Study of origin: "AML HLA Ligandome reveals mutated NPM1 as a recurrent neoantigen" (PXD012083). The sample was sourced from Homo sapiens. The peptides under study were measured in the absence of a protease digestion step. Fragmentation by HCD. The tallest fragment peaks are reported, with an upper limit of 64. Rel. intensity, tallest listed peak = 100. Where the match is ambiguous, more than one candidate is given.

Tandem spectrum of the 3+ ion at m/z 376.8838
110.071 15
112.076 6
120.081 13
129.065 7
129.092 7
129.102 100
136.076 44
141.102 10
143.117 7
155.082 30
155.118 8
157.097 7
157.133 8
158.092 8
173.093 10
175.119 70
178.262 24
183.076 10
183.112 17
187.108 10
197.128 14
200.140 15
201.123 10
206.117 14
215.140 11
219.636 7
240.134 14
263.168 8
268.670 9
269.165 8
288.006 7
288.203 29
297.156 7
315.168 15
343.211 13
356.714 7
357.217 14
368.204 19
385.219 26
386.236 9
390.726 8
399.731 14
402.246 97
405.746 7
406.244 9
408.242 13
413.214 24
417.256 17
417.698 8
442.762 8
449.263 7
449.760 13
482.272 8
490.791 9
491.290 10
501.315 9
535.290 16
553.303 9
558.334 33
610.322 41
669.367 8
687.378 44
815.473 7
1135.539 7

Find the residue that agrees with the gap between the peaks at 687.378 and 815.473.
Gap of 128.095 observed, consistent with residue mass 128.095 for lysine (K).

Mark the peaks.
  129.10 GV-CO internal
  402.25 y3
  175.12 y1
  687.38 y6
  610.32 b6-H2O
  558.33 y5
  288.20 y2
  385.22 y3-NH3
  315.17 KEG internal
  399.73 y7-NH3 2+
  408.24 y7 2+
  183.08 b2-H2O
  173.09 a2
  501.32 y4
  553.30 b5-H2O
  158.09 y1-NH3
  669.37 y6-H2O
  815.47 y7
  157.10 GV internal
  297.16 KEG-H2O internal

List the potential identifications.
EAIKEGVNIR
ID confidence: 99%
Lower-ranked matches: none

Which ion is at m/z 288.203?
The signal at m/z 288.203 is annotated y2: the last 2 residues (IR), charge 1+.

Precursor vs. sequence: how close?
Using the theoretical m/z of 376.8839, one obtains an error of -0.3 ppm.